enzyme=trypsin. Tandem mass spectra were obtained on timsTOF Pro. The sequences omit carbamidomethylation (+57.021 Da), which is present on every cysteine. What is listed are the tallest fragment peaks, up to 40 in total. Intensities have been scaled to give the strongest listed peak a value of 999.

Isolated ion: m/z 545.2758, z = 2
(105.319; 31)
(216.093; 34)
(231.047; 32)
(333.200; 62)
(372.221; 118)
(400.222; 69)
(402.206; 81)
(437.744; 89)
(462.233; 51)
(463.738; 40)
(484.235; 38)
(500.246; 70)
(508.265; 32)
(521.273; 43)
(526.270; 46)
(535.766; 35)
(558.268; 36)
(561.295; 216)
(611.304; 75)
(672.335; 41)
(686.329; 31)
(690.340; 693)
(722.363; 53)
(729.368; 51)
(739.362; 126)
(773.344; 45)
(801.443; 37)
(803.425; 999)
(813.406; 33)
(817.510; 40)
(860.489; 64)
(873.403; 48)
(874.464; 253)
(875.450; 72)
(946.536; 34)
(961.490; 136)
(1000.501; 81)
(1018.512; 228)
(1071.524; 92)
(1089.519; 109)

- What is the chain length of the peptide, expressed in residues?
  A total of 10 residues.

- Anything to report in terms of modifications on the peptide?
  No, there is none to report.

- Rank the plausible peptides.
  1. AGSALEVEWK, 99%

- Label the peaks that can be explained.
  216.093: b3, 372.221: a5, 400.222: b5, 462.233: y3, 561.295: y4, 672.335: y5-H2O, 690.340: y5, 739.362: b8-H2O, 803.425: y6, 874.464: y7, 961.490: y8, 1000.501: y9-H2O, 1018.512: y9

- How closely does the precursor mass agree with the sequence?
  m/z calculated: 545.2824. Resulting error: -12.1 ppm.